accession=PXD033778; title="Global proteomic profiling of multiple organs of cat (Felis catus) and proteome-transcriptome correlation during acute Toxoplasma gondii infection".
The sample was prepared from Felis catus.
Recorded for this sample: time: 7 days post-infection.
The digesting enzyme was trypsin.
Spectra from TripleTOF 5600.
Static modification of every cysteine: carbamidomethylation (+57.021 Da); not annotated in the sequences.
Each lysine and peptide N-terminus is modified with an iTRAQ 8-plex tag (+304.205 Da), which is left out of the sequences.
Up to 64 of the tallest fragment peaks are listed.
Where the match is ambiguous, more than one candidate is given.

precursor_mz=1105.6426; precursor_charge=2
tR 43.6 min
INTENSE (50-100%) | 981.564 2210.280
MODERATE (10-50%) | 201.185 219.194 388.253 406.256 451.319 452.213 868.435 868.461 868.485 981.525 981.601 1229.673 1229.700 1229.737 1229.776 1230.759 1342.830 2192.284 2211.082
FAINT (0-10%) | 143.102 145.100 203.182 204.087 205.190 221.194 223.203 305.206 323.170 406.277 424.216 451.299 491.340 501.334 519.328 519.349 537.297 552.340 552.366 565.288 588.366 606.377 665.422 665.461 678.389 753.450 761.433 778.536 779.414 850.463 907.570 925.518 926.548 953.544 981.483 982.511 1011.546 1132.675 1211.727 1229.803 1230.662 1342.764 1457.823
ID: TISFDIPPQEILTK
How sure: confident, 99%
Also possible: none
Molecular formula: C88[13C]14H168N22[15N]2O29; Explained intensity: 51%; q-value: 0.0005; Protein: Band 7 domain-containing protein (STOM, A0ABI7WYG0); Protein positions: 124-137; Species: Felis catus; Measured neutral mass: 2209.271 Da; Stretches of unproven order: P8-Q9
Labelled peaks:
451.32	y1
552.37	y2
665.46	y3
778.54	y4
907.57	y5
1132.68	y7
1229.74	y8
1342.83	y9
1457.82	y10
406.26	b1
519.35	b2
606.38	b3
753.45	b4
868.46	b5
981.56	b6
1211.73	y8-H2O
501.33	b2-H2O
588.37	b3-H2O
850.46	b5-H2O
491.34	a2
2210.28	prec
323.17	int(PPQ)
452.21	int(PPQE)